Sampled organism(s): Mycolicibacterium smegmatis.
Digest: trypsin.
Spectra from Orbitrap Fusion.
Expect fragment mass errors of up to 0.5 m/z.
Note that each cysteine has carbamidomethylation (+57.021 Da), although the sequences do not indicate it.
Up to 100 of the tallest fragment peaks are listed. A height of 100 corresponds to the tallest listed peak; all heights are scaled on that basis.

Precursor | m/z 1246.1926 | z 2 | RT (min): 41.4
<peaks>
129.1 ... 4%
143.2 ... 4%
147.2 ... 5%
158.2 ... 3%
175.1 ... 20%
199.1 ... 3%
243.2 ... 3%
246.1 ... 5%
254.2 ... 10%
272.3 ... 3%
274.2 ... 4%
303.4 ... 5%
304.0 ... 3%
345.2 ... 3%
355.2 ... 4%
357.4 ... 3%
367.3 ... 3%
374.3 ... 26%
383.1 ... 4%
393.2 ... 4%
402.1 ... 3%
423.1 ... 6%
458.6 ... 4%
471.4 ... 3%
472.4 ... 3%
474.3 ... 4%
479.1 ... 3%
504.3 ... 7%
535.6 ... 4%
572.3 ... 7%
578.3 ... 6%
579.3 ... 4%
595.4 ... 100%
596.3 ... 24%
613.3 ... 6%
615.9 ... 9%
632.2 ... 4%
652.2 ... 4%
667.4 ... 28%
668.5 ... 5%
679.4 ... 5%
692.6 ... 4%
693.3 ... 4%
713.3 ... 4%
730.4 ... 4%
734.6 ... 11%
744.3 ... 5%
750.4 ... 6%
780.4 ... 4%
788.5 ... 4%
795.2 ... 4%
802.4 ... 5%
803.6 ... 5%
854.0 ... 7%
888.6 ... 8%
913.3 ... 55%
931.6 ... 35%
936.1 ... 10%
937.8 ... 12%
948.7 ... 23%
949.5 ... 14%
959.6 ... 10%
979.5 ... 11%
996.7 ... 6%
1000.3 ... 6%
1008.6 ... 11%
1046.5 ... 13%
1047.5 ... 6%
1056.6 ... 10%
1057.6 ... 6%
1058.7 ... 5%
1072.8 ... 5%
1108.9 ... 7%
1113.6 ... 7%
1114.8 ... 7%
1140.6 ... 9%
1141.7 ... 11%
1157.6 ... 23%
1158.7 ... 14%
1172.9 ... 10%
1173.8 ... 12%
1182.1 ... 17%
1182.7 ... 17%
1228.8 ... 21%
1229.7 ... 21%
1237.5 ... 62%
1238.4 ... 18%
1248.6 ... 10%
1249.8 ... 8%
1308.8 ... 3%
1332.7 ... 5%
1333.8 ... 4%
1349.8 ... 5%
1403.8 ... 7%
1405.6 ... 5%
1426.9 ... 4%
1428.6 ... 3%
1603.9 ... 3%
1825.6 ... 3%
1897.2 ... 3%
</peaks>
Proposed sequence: RPLIDGPAPEPVTRPIDHVGVQK (0.98)
Chemical formula: C111H183N33O32
Precursor error: -0.0 ppm
Explained intensity: 36%
Cleavages seen: 8 of 22
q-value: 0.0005
Organism: Mycolicibacterium smegmatis
Observed mass: 2490.371 Da
Order taken from the database: R1-P2, I4-D5, P7-E10, P11-D17, H18-G20, V21-Q22
Identified fragments: y(1)+ 147.2 | y(3)+ 374.3 | y(6)+ 667.4 | y(18)+ 1897.2 | b(2)+ 254.2 | b(3)+ 367.3 | b(5)+ 595.4 | b(6)+ 652.2 | b(10)+ 1046.5 | b(17)++ 913.3 | b(5)-NH3+ 578.3 | b(8)-H2O+ 802.4 | b(8)-NH3+ 803.6 | p-H2O++ 1237.5 | b(5)+ isotope 596.3 | y(6)+ isotope 668.5 | b(10)+ isotope 1047.5